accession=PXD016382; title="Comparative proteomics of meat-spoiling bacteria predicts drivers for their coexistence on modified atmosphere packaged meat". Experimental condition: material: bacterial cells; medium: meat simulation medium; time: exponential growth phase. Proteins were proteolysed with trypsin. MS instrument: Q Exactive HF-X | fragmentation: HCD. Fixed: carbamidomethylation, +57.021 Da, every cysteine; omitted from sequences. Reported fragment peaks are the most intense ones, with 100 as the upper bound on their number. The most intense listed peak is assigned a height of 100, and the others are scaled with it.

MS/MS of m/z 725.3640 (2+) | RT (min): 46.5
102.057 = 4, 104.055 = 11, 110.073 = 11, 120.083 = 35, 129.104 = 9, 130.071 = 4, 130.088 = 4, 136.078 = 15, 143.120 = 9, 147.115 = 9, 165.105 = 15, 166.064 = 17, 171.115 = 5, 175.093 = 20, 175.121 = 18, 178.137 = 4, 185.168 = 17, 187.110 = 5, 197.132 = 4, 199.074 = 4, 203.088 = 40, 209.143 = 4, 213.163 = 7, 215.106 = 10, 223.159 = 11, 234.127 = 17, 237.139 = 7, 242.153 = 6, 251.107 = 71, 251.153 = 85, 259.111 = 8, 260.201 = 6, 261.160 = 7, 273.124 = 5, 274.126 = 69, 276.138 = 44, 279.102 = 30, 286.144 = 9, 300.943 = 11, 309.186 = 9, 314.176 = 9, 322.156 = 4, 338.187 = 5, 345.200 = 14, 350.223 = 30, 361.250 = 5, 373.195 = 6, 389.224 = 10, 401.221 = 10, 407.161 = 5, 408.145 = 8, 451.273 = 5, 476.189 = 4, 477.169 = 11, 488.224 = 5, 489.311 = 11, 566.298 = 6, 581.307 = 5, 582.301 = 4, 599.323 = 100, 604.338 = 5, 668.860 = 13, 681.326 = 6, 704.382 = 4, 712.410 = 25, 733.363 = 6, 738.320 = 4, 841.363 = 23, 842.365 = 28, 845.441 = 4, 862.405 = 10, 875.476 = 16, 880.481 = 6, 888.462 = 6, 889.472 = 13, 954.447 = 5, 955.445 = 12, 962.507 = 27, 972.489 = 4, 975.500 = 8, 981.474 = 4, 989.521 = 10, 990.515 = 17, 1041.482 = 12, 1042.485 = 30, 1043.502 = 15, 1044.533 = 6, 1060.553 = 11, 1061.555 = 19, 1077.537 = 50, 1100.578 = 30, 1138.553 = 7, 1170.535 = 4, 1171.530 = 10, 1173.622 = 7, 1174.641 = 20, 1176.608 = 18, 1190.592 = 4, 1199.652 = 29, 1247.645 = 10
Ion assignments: 175.121 y1 +R | 401.221 y3 +PE | 599.323 y5 +PT | 712.410 y6 +I | 875.476 y7 +Y | 962.507 y8 +S | 1077.537 y9 +D | 1176.608 y10 +V | 1247.645 y11 +A | 203.088 b2 +MA | 274.126 b3 +A | 373.195 b4 +V | 488.224 b5 +D | 738.320 b7 +SY | 581.307 y5-H2O | 582.301 y5-NH3 | 175.093 a2 | 345.200 a4 | 242.153 internal-AAV | 286.144 internal-AVD | 102.057 imm(E) | 104.055 imm(M) | 136.078 imm(Y)
Best match: MAAVDSYIPTPER
Probability: 99%
Formula: C63H100N16O21S | Calculated mass: 1448.6970 Da | Share of listed intensity explained: 33% | Bond coverage: 9 of 12 | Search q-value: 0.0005 | Taxon: Brochothrix thermosphacta | Specificity: one end was not made by the enzyme